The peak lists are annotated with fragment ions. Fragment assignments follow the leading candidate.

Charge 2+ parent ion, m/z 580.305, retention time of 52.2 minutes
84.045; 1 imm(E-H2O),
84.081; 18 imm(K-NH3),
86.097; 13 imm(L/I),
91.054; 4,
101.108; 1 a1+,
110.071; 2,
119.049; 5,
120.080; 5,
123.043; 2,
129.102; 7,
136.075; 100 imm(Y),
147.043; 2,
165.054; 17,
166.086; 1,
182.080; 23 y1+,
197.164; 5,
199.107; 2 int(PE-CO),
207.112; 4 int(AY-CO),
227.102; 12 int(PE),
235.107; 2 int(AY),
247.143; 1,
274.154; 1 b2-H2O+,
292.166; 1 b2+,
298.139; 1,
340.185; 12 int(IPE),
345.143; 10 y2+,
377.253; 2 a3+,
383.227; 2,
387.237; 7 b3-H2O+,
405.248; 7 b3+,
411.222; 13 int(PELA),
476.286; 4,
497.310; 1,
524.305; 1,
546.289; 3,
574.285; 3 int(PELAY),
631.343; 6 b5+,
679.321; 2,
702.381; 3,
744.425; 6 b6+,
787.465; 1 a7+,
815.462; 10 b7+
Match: KYIPELAYY
Certainty: 0.99
Chemical formula: C58H82N10O15; Calculated monoisotopic mass: 1158.5961 Da; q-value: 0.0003; Source protein: Condensin-2 complex subunit D3 (NCAPD3, P42695); Position in protein: 271-279; Taxon: Homo sapiens; Observed mass: 1158.595 Da; Stretches of unproven order: K1-Y2, P4-E5

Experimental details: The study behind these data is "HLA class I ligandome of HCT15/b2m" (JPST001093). Derived from Homo sapiens. Immunopeptidomics study profiling the HLA class I ligandome (peptides presented by HLA class I) of the colorectal cancer cell line HCT15 carrying beta-2-microglobulin (HCT15/b2m). HLA class I complexes were immunoprecipitated with the W6/32 antibody and the eluted peptides analysed by LC-MS/MS; a single run is deposited. The peptides were analyzed without enzymatic digestion. The instrument was Q Exactive.